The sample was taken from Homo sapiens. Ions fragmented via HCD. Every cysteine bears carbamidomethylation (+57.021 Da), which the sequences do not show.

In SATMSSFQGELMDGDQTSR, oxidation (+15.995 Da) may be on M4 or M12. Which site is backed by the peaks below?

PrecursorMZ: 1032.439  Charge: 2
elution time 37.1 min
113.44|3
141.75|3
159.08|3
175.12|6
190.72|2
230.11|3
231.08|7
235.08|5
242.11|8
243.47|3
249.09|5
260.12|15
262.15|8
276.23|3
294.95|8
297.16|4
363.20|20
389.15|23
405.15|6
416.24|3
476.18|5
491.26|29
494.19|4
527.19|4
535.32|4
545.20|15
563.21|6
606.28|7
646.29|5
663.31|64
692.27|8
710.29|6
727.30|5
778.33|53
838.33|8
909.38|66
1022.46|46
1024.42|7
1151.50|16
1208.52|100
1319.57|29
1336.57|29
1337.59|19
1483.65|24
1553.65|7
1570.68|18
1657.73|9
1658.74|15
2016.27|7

Modified at M4: SATM(+15.99)SSFQGELMDGDQTSR. It is M4, and not M12, that fits y8 at 909.38, y9 at 1022.46 and y11 at 1208.52.

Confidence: firm
Fragment assignments: 1208.52 -> y11 | 909.38 -> y8 | 663.31 -> y6 | 778.33 -> y7 | 1022.46 -> y9 | 1336.57 -> y12 | 491.26 -> y4 | 1319.57 -> y12-NH3 | 1483.65 -> y13 | 389.15 -> b4-H2O | 363.20 -> y3 | 1570.68 -> y14 | 1151.50 -> y10 | 260.12 -> b3 | 1658.74 -> y15+i | 1657.73 -> y15 | 262.15 -> y2 | 242.11 -> b3-H2O | 838.33 -> b8-H2O | 1553.65 -> y14-NH3 | 231.08 -> int. TM(+15.99)-H2O | 606.28 -> y5 | 563.21 -> b6-H2O | 175.12 -> y1 | 710.29 -> b7-H2O | 249.09 -> int. TM(+15.99) | 476.18 -> b5-H2O | 646.29 -> y6-NH3 | 235.08 -> int. M(+15.99)S | 494.19 -> b5 | 230.11 -> int. QT | 159.08 -> b2